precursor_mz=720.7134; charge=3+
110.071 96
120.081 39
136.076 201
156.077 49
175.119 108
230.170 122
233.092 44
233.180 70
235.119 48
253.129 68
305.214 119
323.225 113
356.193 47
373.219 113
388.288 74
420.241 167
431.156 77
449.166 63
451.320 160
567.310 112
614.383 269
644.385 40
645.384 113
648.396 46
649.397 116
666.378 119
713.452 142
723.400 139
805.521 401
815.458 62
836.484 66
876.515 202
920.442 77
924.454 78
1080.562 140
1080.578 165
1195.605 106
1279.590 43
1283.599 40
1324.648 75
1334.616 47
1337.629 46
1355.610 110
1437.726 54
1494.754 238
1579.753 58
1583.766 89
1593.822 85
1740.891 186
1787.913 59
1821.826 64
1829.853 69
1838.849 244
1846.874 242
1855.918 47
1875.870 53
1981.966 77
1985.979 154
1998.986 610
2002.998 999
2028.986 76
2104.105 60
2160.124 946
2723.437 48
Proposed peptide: (tmtpro)-DFVGLEDC(cam)DK(tmtpro)PTR
Conf.: 99%
Lower-ranked matches: none close
Modified residues: a TMTpro tag on the N-terminus, carbamidomethylation on C8 and a TMTpro tag on K10; Chemical formula: C81[13C]14H152N20[15N]4O30S; Theoretical neutral mass: 2159.1178 Da; Explained intensity: 41%; Cleavages seen: 10 of 12; Organism: Rattus norvegicus; Measured neutral mass: 2159.118 Da
Annotated peaks: 175.119 -> y(1), 373.219 -> y(3), 805.521 -> y(4), 1080.578 -> y(6), 1195.605 -> y(7), 1324.648 -> y(8), 1437.726 -> y(9), 1494.754 -> y(10), 1593.822 -> y(11), 1740.891 -> y(12), 420.241 -> b(1), 567.310 -> b(2), 666.378 -> b(3), 723.400 -> b(4), 836.484 -> b(5), 1080.562 -> b(7), 1355.610 -> b(9), 1787.913 -> b(10), 356.193 -> y(3)-NH3, 2160.124 -> prec, 645.384 -> DK(tmtpro)P internal, 120.081 -> immonium F, 305.214 -> tag ion

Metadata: Taxon: Rattus norvegicus. Recorded for this sample: material: hippocampus; time: aged (70 weeks old at start); tmt mix: ethanol gavage and water gavage rats; fraction: 20. The peptides come from proteins digested with trypsin. Acquired on Q Exactive HF.